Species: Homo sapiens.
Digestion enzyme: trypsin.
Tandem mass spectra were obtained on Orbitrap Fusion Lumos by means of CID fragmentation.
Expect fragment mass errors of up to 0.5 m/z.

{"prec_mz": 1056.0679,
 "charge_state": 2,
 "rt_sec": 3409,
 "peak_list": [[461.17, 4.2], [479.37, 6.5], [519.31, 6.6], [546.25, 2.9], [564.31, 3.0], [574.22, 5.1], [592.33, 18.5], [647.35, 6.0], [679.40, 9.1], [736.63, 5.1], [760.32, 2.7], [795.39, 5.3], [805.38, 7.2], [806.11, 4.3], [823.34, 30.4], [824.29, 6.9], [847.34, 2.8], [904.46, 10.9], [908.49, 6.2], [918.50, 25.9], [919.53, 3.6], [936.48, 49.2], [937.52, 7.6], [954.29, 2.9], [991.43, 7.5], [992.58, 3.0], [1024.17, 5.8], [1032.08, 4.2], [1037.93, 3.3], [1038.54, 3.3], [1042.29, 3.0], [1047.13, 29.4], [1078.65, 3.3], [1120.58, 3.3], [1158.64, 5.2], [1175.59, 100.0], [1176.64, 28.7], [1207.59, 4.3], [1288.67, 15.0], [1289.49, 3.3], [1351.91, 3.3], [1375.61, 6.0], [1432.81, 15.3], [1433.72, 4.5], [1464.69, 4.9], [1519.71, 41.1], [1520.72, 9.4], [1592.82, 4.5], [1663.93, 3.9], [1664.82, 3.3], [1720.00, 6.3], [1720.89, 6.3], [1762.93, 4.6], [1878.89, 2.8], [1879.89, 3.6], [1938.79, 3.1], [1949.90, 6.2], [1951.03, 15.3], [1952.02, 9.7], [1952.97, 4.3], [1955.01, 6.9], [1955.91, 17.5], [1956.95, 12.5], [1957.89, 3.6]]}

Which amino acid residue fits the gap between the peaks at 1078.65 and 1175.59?
Observed difference: 96.94. Matching residue: proline (P). Residue mass: 97.05.

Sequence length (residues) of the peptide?
19 residues long.

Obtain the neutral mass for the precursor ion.
Neutral mass: 2110.121 Da; formula: (m/z − 1.00728) × 2.

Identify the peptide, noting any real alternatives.
(tmtpro)-SSISGSLPSSGSLQAVSSR (0.99)

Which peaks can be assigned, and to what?
| m/z | ion |
|---|---|
| 519.31 | y5 |
| 647.35 | y6 |
| 847.34 | y8 |
| 904.46 | y9 |
| 991.43 | y10 |
| 1078.65 | y11 |
| 1175.59 | y12 |
| 1288.67 | y13 |
| 1375.61 | y14 |
| 1432.81 | y15 |
| 1519.71 | y16 |
| 1720.00 | y18 |
| 479.37 | b2 |
| 592.33 | b3 |
| 679.40 | b4 |
| 823.34 | b6 |
| 936.48 | b7 |
| 1120.58 | b9 |
| 1207.59 | b10 |
| 1464.69 | b13 |
| 1592.82 | b14 |
| 1663.93 | b15 |
| 1762.93 | b16 |
| 1158.64 | y12-NH3 |
| 461.17 | b2-H2O |
| 574.22 | b3-H2O |
| 805.38 | b6-H2O |
| 918.50 | b7-H2O |
| 564.31 | a3 |
| 795.39 | a6 |
| 908.49 | a7 |
| 1047.13 | precursor-H2O^2+ |
| 824.29 | b6 isotope |
| 937.52 | b7 isotope |
| 992.58 | y10 isotope |
| 1176.64 | y12 isotope |
| 1289.49 | y13 isotope |
| 1433.72 | y15 isotope |
| 1520.72 | y16 isotope |
| 1664.82 | b15 isotope |
| 1720.89 | y18 isotope |